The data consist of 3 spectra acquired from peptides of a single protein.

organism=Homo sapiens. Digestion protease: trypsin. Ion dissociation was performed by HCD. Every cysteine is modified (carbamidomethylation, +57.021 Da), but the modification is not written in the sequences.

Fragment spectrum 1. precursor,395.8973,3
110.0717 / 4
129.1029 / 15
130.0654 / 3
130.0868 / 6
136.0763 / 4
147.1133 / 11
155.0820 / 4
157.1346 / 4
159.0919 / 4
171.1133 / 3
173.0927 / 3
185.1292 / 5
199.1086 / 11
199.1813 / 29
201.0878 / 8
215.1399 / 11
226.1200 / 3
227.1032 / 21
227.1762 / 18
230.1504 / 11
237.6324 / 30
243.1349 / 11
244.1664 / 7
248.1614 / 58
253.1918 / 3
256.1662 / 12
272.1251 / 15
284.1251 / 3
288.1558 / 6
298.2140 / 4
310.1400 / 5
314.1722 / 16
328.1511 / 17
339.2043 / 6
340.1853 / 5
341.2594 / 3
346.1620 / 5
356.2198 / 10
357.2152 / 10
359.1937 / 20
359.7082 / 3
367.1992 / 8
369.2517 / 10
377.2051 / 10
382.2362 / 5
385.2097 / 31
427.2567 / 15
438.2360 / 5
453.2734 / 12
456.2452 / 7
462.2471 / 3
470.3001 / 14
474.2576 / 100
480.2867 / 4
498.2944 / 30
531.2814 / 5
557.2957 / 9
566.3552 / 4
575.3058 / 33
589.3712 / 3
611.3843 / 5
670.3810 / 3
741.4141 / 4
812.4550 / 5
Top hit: LLEAAITPETK
Probability correct: 0.99
Annotation:
474.2576  y_4
248.1614  y_2
575.3058  y_5
385.2097  internal LEAA
498.2944  b_5
237.6324  y_4^2
199.1813  a_2
227.1032  internal PE
359.1937  y_3-18
227.1762  b_2
328.1511  internal TPE
314.1722  internal LEA
427.2567  b_4
272.1251  internal EAA
129.1029  y_1-18
470.3001  a_5
256.1662  internal AAI
243.1349  internal LE
230.1504  y_2-18
215.1399  internal IT
199.1086  internal TP
147.1133  y_1
357.2152  internal AAIT
377.2051  y_3
356.2198  b_3
557.2957  y_5-18
201.0878  internal EA
456.2452  y_4-18
130.0868  y_1-17
288.1558  y_5^2
185.1292  internal AI
812.4550  y_8-18
611.3843  b_6
310.1400  internal TPE-18
480.2867  b_5-18
157.1346  internal AI-28
741.4141  y_7-18
670.3810  y_6-18
171.1133  internal TP-28
173.0927  internal EA-28

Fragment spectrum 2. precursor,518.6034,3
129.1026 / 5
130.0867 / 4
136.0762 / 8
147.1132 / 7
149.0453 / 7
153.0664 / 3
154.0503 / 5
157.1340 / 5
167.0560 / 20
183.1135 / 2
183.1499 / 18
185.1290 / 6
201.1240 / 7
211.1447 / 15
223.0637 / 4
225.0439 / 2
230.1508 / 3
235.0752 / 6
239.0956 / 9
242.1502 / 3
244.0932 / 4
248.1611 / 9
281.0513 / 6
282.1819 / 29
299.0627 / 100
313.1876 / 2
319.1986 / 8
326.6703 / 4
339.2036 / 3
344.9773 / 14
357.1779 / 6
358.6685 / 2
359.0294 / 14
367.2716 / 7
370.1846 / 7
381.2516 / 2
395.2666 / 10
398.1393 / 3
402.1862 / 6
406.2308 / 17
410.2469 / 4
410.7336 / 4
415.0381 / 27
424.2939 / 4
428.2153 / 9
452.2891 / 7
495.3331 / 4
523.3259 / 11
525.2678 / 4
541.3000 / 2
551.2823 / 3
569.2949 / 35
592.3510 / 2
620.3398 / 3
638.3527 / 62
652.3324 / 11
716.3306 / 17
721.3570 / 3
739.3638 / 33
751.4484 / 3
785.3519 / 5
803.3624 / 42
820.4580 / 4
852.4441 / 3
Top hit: PLALGADISM(+15.99)YSATK
Probability correct: 0.99
Annotation:
638.3527  b_7
803.3624  y_7
569.2949  y_5
739.3638  y_7-64
282.1819  b_3
183.1499  a_2
716.3306  y_6
406.2308  y_4
211.1447  b_2
523.3259  b_6
652.3324  y_6-64
395.2666  b_4
248.1611  y_2
136.0762  immonium Y
319.1986  y_3
452.2891  b_5
201.1240  internal IS
367.2716  a_4
370.1846  y_7-64^2
147.1132  y_1
402.1862  y_7^2
185.1290  internal LA
235.0752  internal SM(+15.99)
357.1779  internal LGAD
157.1340  internal LA-28
129.1026  y_1-18
785.3519  y_7-18
244.0932  internal GAD
495.3331  a_6
130.0867  y_1-17
424.2939  a_5
820.4580  b_9-18
326.6703  y_6-64^2
242.1502  internal ALG
852.4441  y_8-64
551.2823  y_5-18
230.1508  y_2-18
398.1393  internal SM(+15.99)Y
620.3398  b_7-18
183.1135  internal IS-18
358.6685  y_6^2
313.1876  internal ALGA

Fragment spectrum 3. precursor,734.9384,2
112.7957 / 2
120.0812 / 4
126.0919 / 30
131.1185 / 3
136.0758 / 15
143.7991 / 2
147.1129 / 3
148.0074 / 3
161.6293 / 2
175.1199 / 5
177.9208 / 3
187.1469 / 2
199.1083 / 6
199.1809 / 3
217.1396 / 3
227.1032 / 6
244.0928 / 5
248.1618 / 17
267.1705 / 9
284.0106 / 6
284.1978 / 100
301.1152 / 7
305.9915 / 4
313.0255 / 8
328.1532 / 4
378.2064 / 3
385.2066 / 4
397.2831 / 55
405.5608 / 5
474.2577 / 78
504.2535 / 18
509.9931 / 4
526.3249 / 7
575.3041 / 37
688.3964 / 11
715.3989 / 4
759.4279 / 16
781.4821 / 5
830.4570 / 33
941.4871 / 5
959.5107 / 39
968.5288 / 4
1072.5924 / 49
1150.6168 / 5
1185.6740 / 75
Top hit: (+42.01)-IKLLEAAITPETK
Probability correct: 0.95
Annotation:
284.1978  b_2
474.2577  y_4
1185.6740  y_11
397.2831  b_3
1072.5924  y_10
959.5107  y_9
575.3041  y_5
830.4570  y_8
248.1618  y_2
759.4279  y_7
688.3964  y_6
267.1705  b_2-17
199.1083  internal TP
227.1032  internal PE
941.4871  y_9-18
781.4821  b_7
328.1532  internal TPE
385.2066  internal LEAA
147.1129  y_1

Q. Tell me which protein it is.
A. Cystathionine gamma-lyase (CTH, P32929).

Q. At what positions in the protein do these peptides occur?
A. IKLLEAAITPETK (140-152), LLEAAITPETK (142-152), PLALGADISMYSATK (198-212).

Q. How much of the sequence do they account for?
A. Residues covered: 28; residues in the protein: 405; coverage: 7%.